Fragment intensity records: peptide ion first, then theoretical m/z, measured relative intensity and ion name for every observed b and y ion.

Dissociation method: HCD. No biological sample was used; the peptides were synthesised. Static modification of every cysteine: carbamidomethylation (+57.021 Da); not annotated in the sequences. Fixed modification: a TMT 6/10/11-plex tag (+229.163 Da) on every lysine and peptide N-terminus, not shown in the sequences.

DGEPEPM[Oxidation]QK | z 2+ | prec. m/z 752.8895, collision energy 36
345.197 450 b(1)
374.715 80 y(4)²⁺
376.276 200 y(1)
402.219 110 b(2)
504.334 130 y(2)
531.261 999 b(3)
628.314 50 b(4)
748.422 280 y(4)
757.357 599 b(5)
854.409 30 b(6)
974.518 230 y(6)
1129.503 30 b(8)
1160.582 90 y(8)

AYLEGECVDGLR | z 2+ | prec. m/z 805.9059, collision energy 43
175.119 490 y(1)
288.203 30 y(2)
301.207 430 b(1)
345.224 999 y(3)
460.251 40 y(4)
464.271 340 b(2)
559.320 20 y(5)
577.355 160 b(3)
706.397 160 b(4)
719.350 60 y(6)
763.419 100 b(5)
892.461 120 b(6)
905.415 90 y(8)
1034.457 30 y(9)
1052.492 40 b(7)
1147.541 30 y(10)
1266.587 30 b(9)
1310.604 30 y(11)
1323.609 20 b(10)

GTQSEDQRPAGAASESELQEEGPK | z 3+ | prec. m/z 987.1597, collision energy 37
237.168 10 y(2)²⁺
287.192 80 b(1)
376.276 110 y(1)
388.239 90 b(2)
473.328 290 y(2)
516.298 110 b(3)
530.350 559 y(3)
566.283 160 b(8)²⁺
603.330 60 b(4)
650.328 20 b(10)²⁺
659.393 230 y(4)
678.839 20 b(11)²⁺
714.357 50 b(12)²⁺
731.367 10 y(11)²⁺
732.373 130 b(5)
749.876 40 b(13)²⁺
788.435 170 y(5)
793.392 40 b(14)²⁺
847.399 999 b(6)
857.913 130 b(15)²⁺
901.429 60 b(16)²⁺
914.960 20 y(16)²⁺
916.494 110 y(6)
965.951 280 b(17)²⁺
975.458 100 b(7)
993.010 20 y(17)²⁺
1022.493 100 b(18)²⁺
1029.578 110 y(7)
1057.040 649 y(18)²⁺
1086.522 180 b(19)²⁺
1114.553 180 y(19)²⁺
1131.559 40 b(8)
1151.043 130 b(20)²⁺
1158.620 40 y(8)
1179.075 20 y(20)²⁺
1215.565 180 b(21)²⁺
1222.591 40 y(21)²⁺
1228.612 10 b(9)
1244.075 90 b(22)²⁺
1245.652 80 y(9)
1286.620 30 y(22)²⁺
1292.602 10 b(23)²⁺
1356.671 30 b(11)
1374.695 20 y(10)
1427.708 10 b(12)
1461.727 30 y(11)
1498.745 10 b(13)
1532.764 20 y(12)
1603.801 10 y(13)
1660.823 20 y(14)
1714.819 10 b(15)
1828.913 40 y(16)

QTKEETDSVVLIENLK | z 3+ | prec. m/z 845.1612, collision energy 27
376.276 60 y(1)
489.360 30 y(2)
537.813 20 b(5)²⁺
603.403 60 y(3)
645.851 120 b(7)²⁺
689.367 50 b(8)²⁺
732.445 110 y(4)
738.901 120 b(9)²⁺
788.435 230 b(10)²⁺
844.977 999 b(11)²⁺
901.519 90 b(12)²⁺
958.613 70 y(6)
966.041 70 b(13)²⁺
1023.062 30 b(14)²⁺
1057.682 40 y(7)
1079.604 30 b(15)²⁺
1243.782 30 y(9)

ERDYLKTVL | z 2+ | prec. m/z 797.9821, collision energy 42
231.170 210 y(2)
359.213 564 b(1)
453.748 48 b(5)²⁺
515.314 580 b(2)
618.879 435 y(8)²⁺
630.341 999 b(3)
632.377 516 b(6)²⁺
682.901 435 b(7)²⁺
689.476 338 y(4)
732.435 242 b(8)²⁺
793.404 193 b(4)
802.560 161 y(5)
906.488 451 b(5)
965.623 290 y(6)
1080.650 242 y(7)
1236.751 64 y(8)

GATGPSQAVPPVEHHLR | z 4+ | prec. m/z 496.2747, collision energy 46
175.119 150 y(1)
281.664 50 y(4)²⁺
287.192 110 b(1)
288.203 80 y(2)
346.185 20 y(5)²⁺
358.229 210 b(2)
395.720 40 y(6)²⁺
425.262 140 y(3)
444.246 220 y(7)²⁺
459.276 340 b(3)
492.772 120 y(8)²⁺
516.298 999 b(4)
562.321 250 y(4)
613.351 10 b(5)
685.370 20 y(12)²⁺
691.363 220 y(5)
700.383 60 b(6)
790.432 150 y(6)
828.441 50 b(7)
887.485 300 y(7)
899.478 20 b(8)
984.537 130 y(8)